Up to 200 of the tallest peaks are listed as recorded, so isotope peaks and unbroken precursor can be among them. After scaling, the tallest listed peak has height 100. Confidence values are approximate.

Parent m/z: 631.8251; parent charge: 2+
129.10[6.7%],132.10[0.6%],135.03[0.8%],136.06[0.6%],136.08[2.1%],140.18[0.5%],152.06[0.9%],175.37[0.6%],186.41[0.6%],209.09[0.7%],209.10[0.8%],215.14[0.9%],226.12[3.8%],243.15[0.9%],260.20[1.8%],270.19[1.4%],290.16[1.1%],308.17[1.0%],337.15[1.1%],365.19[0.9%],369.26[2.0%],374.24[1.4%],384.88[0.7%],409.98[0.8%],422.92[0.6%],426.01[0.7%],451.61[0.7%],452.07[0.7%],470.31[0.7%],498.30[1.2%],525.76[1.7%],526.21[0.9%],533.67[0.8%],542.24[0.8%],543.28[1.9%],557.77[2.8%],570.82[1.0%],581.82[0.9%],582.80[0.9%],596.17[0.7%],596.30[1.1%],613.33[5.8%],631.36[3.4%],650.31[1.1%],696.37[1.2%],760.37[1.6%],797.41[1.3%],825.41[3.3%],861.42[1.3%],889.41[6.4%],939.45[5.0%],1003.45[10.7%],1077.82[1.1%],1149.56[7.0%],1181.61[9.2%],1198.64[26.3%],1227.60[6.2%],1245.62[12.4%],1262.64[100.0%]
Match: RLVEDM[Oxidation]ENKI
ID confidence: 99%
Modifications: oxidation on M6; Mass error: +1.6 ppm; Matched intensity: 59%; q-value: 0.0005; Protein's organism: Homo sapiens; Residues the ladder does not order: R1-L2
Peaks accounted for: 132.10 is y1, 260.20 is y2, 374.24 is y3, 650.31 is y5, 270.19 is b2, 369.26 is b3, 498.30 is b4, 613.33 is b5, 760.37 is b6, 889.41 is b7, 1003.45 is b8, 596.30 is b5-NH3, 696.37 is b6-CH4SO, 825.41 is b7-CH4SO, 939.45 is b8-CH4SO, 557.77 is b9-NH3 2+, 470.31 is a4, 861.42 is a7, 1262.64 is precursor

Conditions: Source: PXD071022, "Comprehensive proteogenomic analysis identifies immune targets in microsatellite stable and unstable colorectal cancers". This sample is of Homo sapiens origin. Sample details: material: primary tumor tissue (colon); clinical group: gastrointestinal stromal tumor; extract: HLA class I peptides (W6/32 immunoprecipitation). Note that the peptides were measured with no protease digestion. Note that the instrument was Orbitrap Ascend.